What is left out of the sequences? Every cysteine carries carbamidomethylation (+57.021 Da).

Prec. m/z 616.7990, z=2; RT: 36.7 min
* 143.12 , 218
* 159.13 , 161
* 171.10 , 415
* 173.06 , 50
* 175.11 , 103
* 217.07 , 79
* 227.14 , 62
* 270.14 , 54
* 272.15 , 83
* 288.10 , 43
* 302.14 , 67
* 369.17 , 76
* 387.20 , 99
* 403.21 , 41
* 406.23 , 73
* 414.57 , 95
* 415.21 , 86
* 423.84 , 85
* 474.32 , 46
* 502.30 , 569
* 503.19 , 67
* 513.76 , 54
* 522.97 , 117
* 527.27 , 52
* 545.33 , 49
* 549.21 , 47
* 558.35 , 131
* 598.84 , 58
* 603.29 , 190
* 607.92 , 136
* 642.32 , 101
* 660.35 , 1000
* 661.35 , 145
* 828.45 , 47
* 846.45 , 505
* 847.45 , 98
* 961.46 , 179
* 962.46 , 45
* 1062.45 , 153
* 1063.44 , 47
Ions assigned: 143.12 (a2), 159.13 (immonium W), 171.10 (b2), 175.11 (y1), 272.15 (b3), 302.14 (y5^2), 369.17 (b4-H2O), 387.20 (b4), 423.84 (y7^2), 502.30 (y4), 503.19 (y4 iso1), 522.97 (y9-H2O^2), 545.33 (a5), 558.35 (y10-H2O^2), 603.29 (y5), 607.92 (parent-H2O^2), 642.32 (y6-H2O), 660.35 (y6), 661.35 (y6 iso1), 846.45 (y7), 847.45 (y7 iso1), 961.46 (y8), 962.46 (y8 iso1), 1062.45 (y9), 1063.44 (y9 iso1)
Best match: VATDWGTPTER (99%)
Modified residues: none | Chemical formula: C53H81N15O19 | Calculated mass: 1231.5833 Da | Mass error: +0.1 ppm | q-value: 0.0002 | Order not shown by the fragments: V1-A2, P8-E10

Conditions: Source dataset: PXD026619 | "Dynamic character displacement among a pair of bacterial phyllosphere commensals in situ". Species listed for the study: Rhizobium sp. Leaf68 and Sphingomonas sp. Leaf257. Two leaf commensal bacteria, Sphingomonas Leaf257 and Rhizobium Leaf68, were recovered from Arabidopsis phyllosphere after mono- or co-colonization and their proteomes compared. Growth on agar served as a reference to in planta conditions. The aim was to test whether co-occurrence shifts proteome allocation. For digestion, trypsin was used. The peptide ions were fragmented by HCD; the mass spectrometer was Orbitrap Fusion. MS2 resolution: low (0.5 m/z tolerance).